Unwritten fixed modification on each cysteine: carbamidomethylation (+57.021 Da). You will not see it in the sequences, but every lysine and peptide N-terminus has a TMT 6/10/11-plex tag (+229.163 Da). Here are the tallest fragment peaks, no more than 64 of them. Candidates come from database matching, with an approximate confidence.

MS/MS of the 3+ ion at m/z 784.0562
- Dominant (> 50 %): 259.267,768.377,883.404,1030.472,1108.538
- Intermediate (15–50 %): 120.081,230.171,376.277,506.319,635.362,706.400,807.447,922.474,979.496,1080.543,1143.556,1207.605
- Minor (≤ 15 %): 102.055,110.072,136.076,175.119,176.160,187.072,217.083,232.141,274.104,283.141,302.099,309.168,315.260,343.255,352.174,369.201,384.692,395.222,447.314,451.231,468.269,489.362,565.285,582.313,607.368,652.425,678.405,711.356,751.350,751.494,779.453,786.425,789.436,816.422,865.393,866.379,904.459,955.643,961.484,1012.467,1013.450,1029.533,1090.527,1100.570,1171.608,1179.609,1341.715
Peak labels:
* 175.119 = y1+ +R
* 232.141 = y2+ +G
* 369.201 = y3+ +H
* 468.269 = y4+ +V
* 582.313 = y5+ +N
* 711.356 = y6+ +E
* 768.377 = y7+ +G
* 384.692 = y7++
* 883.404 = y8+ +N(deam)
* 1030.472 = y9+ +F
* 1143.556 = y10+ +L
* 343.255 = b1+ +L
* 506.319 = b2+ +Y
* 635.362 = b3+ +E
* 706.400 = b4+ +A
* 807.447 = b5+ +T
* 922.474 = b6+ +D
* 979.496 = b7+ +G
* 1108.538 = b8+ +E
* 1207.605 = b9+ +V
* 352.174 = y3-NH3+
* 565.285 = y5-NH3+
* 751.350 = y7-NH3+
* 865.393 = y8-H2O+
* 866.379 = y8-NH3+
* 1012.467 = y9-H2O+
* 1013.450 = y9-NH3+
* 789.436 = b5-H2O+
* 904.459 = b6-H2O+
* 961.484 = b7-H2O+
* 1090.527 = b8-H2O+
* 315.260 = a1+
* 607.368 = a3+
* 678.405 = a4+
* 779.453 = a5+
* 1080.543 = a8+
* 1179.609 = a9+
* 187.072 = int(GE)
* 217.083 = int(TD)
* 274.104 = int(TDG)
* 302.099 = int(DGE)
* 102.055 = immonium E
* 110.072 = immonium H
* 120.081 = immonium F
* 136.076 = immonium Y
* 230.171 = tag ion
Potential peptides:
#1 LYEATDGEVLFN(deam)GENVHGR | firm
Modified residues: deamidation on N12
Chemical formula: C100[13C]4H157N26[15N]O35
Calculated monoisotopic mass: 2349.1440 Da
Precursor error: +1.2 ppm
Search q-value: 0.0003
Protein: Oligopeptide transport ATP-binding protein OppF (oppF, P24137)
Location: 58-76
Measured neutral mass: 2349.147 Da

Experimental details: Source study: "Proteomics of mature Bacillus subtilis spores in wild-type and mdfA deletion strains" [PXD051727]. The material is from Bacillus subtilis PY79. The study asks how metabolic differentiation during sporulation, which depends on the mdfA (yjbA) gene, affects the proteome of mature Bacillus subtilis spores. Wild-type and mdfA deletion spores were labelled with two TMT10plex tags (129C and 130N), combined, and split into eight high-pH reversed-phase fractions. Recorded for this sample: strain: PY79; material: mature spores; extract: high pH reversed-phase peptide fraction; fraction: 1. For digestion, trypsin was used. For these measurements the instrument was Orbitrap Fusion.